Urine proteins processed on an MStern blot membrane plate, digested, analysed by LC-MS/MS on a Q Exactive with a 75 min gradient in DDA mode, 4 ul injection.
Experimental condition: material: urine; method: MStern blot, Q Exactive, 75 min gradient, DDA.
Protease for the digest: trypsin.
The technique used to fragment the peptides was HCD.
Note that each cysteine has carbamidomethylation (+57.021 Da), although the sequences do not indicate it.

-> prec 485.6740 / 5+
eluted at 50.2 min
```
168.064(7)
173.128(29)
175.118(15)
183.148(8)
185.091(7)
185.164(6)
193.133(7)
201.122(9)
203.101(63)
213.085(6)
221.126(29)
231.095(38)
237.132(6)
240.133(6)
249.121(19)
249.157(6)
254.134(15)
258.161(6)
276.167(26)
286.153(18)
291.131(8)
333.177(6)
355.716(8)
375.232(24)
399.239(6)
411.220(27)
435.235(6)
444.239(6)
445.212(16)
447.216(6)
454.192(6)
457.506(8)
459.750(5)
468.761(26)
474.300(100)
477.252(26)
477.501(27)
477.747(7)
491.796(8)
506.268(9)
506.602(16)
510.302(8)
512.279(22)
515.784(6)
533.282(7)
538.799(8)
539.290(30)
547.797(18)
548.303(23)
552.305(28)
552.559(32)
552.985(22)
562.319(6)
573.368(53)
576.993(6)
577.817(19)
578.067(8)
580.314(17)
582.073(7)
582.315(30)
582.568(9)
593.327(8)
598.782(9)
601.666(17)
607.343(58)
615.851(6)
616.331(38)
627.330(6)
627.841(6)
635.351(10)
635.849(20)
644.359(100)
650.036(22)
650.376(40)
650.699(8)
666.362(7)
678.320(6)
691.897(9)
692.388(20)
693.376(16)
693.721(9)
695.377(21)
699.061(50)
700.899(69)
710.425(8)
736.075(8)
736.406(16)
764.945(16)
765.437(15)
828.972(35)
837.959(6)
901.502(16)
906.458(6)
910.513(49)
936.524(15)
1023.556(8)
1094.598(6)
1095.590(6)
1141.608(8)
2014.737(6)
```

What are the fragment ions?
y3+ = 333.177; y4+ = 447.216; y8++ = 515.784; y10++ = 615.851; y11++ = 644.359; y12++ = 700.899; y13++ = 764.945; y13+++ = 510.302; y15++ = 828.972; y15+++ = 552.985; y16++ = 910.513; y16+++ = 607.343; y17+++ = 650.036; y18+++ = 699.061; b2+ = 201.122; y11-H2O++ = 635.351; y11-NH3++ = 635.849; y12-H2O++ = 691.897; y12-NH3++ = 692.388; y16-H2O++ = 901.502; a2+ = 173.128; y17+++ isotope = 650.376

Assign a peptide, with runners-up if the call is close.
1. VTEFKYGAKLGTVIRKWNGEK: 99%

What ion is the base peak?
At m/z 644.359: y11++, corresponding to the last 11 residues (GTVIRKWNGEK), charge 2+.

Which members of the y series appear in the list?
y3, y4, y8, y10, y11, y12, y13, y15, y16, y17 and y18.

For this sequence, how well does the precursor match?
+0.5 ppm, based on a calculated m/z of 485.6738.

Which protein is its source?
Pancreatic alpha-amylase (AMY2A, P04746), residues 268 to 288; number of other genes with the same peptide: 4.